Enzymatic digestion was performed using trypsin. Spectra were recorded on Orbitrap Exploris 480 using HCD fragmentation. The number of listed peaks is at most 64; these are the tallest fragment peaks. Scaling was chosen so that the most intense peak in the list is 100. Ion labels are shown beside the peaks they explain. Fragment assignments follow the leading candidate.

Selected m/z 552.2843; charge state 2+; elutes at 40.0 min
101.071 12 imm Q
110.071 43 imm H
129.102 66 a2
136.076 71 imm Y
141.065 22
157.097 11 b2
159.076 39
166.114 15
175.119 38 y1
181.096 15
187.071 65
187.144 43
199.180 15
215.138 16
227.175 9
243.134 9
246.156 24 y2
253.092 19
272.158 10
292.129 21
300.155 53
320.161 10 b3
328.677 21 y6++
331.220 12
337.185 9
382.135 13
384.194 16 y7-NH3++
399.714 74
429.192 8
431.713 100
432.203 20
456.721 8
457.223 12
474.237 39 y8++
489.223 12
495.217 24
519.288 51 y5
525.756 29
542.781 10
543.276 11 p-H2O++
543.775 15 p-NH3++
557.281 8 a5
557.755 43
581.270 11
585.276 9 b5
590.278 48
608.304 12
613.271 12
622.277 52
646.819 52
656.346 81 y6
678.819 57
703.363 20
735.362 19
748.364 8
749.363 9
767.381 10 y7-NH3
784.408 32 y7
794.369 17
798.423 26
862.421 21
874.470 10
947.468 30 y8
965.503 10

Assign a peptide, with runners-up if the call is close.
GVYQHSSVAR
Estimated confidence: secure
Alternatives: -

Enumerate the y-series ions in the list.
y1, y2, y5, y6, y7 and y8.

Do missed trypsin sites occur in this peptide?
No site was missed.